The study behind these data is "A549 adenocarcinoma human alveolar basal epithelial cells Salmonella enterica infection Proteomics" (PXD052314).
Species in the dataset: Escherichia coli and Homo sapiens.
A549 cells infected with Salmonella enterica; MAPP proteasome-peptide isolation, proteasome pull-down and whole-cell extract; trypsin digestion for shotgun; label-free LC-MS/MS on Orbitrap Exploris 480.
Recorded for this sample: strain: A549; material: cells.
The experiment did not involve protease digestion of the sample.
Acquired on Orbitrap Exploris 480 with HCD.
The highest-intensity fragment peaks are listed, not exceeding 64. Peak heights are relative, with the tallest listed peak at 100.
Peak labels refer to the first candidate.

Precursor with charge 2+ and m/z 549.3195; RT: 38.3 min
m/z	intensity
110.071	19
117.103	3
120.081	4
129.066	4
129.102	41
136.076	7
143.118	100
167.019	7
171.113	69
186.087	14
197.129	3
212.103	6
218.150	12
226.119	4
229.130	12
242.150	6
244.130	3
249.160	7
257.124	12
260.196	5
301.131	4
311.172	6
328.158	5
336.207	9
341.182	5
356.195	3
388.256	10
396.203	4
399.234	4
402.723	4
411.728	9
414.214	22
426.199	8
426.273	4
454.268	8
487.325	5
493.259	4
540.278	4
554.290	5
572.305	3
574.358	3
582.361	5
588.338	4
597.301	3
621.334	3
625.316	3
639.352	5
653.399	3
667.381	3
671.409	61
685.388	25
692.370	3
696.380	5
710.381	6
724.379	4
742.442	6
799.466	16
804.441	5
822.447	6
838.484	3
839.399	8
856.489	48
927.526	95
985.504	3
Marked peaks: 218.150 y2 +KA; 388.256 y4 +GI; 487.325 y5 +V; 574.358 y6 +S; 671.409 y7 +P; 336.207 y7²⁺; 742.442 y8 +A; 799.466 y9 +G; 856.489 y10 +G; 927.526 y11 +A; 171.113 b2 +AV; 242.150 b3 +A; 356.195 b5 +GG; 710.381 b9; 653.399 y7-H2O; 838.484 y10-H2O; 692.370 b9-H2O; 143.118 a2; 129.066 int(AG); 186.087 int(AGG); 226.119 int(GAP); 244.130 int(SVG); 257.124 int(AGGA); 341.182 int(PSVG); 454.268 int(PSVGI); 582.361 int(PSVGIK)
Likeliest peptide: AVAGGAPSVGIKA
Confidence: secure
Alternatives: none
Elemental formula: C48H84N14O15 | Precursor error: +0.4 ppm | Backbone bonds with an ion: 9 of 12 | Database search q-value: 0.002 | Organism: Homo sapiens | Stretches of unproven order: A1-V2, G10-I11, K12-A13
Probable co-eluting peptide: IYHPNVDKL, 2+, precursor 549.80. Ions: 260.196 y2; 414.214 b3; 588.338 y5; 685.388 y6; 724.379 b6; 822.447 y7; 985.504 y8